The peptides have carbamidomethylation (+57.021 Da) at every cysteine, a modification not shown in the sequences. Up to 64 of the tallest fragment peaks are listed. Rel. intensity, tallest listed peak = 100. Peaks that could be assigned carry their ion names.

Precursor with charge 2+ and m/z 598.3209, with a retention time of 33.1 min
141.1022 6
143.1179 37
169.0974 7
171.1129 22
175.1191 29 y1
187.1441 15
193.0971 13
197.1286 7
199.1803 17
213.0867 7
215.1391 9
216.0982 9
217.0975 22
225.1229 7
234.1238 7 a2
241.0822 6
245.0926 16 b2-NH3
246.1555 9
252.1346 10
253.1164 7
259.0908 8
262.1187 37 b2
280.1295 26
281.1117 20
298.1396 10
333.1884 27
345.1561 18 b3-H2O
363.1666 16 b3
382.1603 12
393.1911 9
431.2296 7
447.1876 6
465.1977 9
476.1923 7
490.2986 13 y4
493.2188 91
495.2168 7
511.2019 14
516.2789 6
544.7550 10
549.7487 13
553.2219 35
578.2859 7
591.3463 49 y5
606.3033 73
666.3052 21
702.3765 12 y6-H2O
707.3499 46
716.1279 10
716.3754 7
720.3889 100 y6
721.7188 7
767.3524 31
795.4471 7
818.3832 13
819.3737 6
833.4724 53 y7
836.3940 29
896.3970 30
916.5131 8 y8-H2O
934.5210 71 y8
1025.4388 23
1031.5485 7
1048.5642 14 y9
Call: FNTLETTLTR
Probability: 99%
Next best: none in contention
Precursor mass error: +2.3 ppm; Intensity explained: 34%; Bonds covered: 7 of 9; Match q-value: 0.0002; Residues the ladder does not order: T7-T9

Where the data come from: organism=Arabidopsis thaliana. Recorded for this sample: strain: Columbia-0; material: germinating seeds; genotype: wild type; extract: total protein, chloroform/methanol precipitation, tryptic digest. Digestion: trypsin. These are HCD spectra acquired on Q Exactive HF.